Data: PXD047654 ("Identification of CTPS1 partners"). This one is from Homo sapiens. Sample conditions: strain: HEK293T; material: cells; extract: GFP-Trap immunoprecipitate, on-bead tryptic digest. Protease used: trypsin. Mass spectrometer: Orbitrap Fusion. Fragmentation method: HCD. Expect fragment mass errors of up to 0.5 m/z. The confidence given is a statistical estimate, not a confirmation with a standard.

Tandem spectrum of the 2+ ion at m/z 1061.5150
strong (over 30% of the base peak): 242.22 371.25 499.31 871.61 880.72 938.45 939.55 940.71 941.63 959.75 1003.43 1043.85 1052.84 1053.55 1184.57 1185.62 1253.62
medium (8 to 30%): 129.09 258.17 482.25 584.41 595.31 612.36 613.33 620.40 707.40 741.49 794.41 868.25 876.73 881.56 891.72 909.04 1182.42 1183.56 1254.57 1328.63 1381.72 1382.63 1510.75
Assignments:
y6	620.40
y7	707.40
y8	794.41
y10	938.45
y11	1053.55
y12	1182.42
y13	1253.62
y14	1381.72
y15	1510.75
y17^2	876.73
b2	242.22
b3	371.25
b4	499.31
b5	612.36
b6	741.49
b8	940.71
b10	1184.57
b12	1328.63
b16^2	880.72
b17^2	909.04
b18^2	959.75
b4-NH3	482.25
b5-NH3	595.31
a5	584.41
precursor-H2O^2	1052.84
y10+i	939.55
b10+i	1185.62
y13+i	1254.57
y14+i	1382.63
Call: LQEQLEKAEDGSSSKEGTSV (99%)
Molecular formula: C86H144N24O38; Calculated monoisotopic mass: 2121.0073 Da; Precursor error: +3.8 ppm; Intensity explained: 77%; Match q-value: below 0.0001; Protein: Ribosome-binding protein 1 (RRBP1, Q9P2E9); Species: Homo sapiens; Neutral mass: 2121.015 Da